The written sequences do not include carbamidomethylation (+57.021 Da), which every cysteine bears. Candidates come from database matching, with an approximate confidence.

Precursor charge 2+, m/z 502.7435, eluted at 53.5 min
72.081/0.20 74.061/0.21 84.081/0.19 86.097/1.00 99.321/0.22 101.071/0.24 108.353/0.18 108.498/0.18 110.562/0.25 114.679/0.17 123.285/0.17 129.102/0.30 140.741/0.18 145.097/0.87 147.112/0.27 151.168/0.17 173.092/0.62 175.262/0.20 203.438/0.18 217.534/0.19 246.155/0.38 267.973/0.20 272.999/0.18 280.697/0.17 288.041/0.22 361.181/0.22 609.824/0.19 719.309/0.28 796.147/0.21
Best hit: TALGWDDAR
Confidence in the match: very high
PTMs: none; Elemental formula: C43H65N13O15; Precursor error: +0.1 ppm
Annotation:
72.081/0.20[none] 74.061/0.21[a1] 84.081/0.19[none] 86.097/1.00[immonium L/I] 99.321/0.22[none] 101.071/0.24[none] 108.353/0.18[none] 108.498/0.18[none] 110.562/0.25[none] 114.679/0.17[none] 123.285/0.17[none] 129.102/0.30[none] 140.741/0.18[none] 145.097/0.87[a2] 147.112/0.27[none] 151.168/0.17[none] 173.092/0.62[b2] 175.262/0.20[none] 203.438/0.18[none] 217.534/0.19[none] 246.155/0.38[y2] 267.973/0.20[none] 272.999/0.18[none] 280.697/0.17[none] 288.041/0.22[none] 361.181/0.22[y3] 609.824/0.19[none] 719.309/0.28[y6] 796.147/0.21[none]

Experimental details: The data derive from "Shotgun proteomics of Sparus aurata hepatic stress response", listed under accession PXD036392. This one is from Sparus aurata. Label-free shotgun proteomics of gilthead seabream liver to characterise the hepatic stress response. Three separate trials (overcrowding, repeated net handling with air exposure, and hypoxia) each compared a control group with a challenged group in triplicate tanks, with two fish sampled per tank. Proteolysis was carried out with trypsin. Which instrument? Q Exactive.